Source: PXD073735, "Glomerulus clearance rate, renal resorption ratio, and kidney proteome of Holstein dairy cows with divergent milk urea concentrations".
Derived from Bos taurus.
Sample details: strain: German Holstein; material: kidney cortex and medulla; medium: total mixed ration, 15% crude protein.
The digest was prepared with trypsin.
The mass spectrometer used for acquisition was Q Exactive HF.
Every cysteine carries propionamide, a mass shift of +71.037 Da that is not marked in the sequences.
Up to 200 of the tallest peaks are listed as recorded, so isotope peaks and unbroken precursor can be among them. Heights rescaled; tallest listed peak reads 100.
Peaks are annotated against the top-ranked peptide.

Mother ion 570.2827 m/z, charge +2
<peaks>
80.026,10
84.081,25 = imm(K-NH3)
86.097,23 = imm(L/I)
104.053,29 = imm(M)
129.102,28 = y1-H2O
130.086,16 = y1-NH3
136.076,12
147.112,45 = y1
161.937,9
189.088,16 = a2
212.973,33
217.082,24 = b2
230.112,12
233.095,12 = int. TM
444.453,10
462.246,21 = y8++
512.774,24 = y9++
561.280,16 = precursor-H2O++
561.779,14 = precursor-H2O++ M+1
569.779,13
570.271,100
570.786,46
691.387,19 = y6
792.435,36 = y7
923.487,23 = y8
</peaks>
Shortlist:
1) DTMTKESSIK	confident
Modifications: none
Elemental formula: C46H82N12O19S
Matched intensity: 60%
Bond coverage: 5 of 9
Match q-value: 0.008
Source protein: Zeta-crystallin (CRYZ, O97764)
Position in protein: 258-267
Order not shown by the fragments: K5-I9